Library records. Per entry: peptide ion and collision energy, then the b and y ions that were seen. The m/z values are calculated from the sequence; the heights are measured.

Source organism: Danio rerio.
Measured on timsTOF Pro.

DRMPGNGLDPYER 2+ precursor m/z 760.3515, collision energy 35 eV
272.135 = 0.58 b2
304.162 = 0.35 y2
403.176 = 0.35 b3
467.225 = 0.43 y3
564.278 = 1.00 y4
679.305 = 0.10 y5
728.314 = 0.28 b7
841.398 = 0.59 b8
849.410 = 0.11 y7
956.425 = 0.64 b9
1020.474 = 0.41 y9
1117.527 = 0.36 y10
1248.568 = 0.24 y11

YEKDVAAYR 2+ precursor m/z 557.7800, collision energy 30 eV
293.113 = 0.05 b2
338.182 = 0.09 y2
409.219 = 0.17 y3
421.208 = 0.04 b3
480.257 = 0.39 y4
536.235 = 0.17 b4
579.325 = 0.47 y5
635.304 = 0.07 b5
694.352 = 1.00 y6
706.341 = 0.04 b6
777.378 = 0.02 b7
822.447 = 0.69 y7
940.441 = 0.01 b8
951.489 = 0.10 y8

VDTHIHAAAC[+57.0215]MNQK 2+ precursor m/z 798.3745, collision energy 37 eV
389.214 = 0.23 y3
453.209 = 1.00 b4
520.255 = 0.46 y4
566.293 = 0.73 b5
680.285 = 0.20 y5
703.352 = 0.34 b6
751.323 = 0.32 y6
774.389 = 0.47 b7
822.360 = 0.14 y7
845.426 = 0.25 b8
893.397 = 0.24 y8
916.464 = 0.37 b9
1030.456 = 0.25 y9

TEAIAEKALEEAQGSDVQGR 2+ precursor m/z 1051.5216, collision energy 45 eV
302.135 = 0.37 b3
360.199 = 0.51 y3
415.219 = 0.23 b4
459.267 = 1.00 y4
486.256 = 0.46 b5
615.298 = 0.25 b6
661.326 = 0.47 y6
718.348 = 0.56 y7
743.393 = 0.22 b7
814.430 = 0.77 b8
846.406 = 0.21 y8
917.444 = 0.31 y9
927.515 = 0.77 b9
1046.486 = 0.49 y10
1056.557 = 0.18 b10
1175.529 = 0.19 y11
1256.637 = 0.31 b12
1288.613 = 0.35 y12
1359.650 = 0.18 y13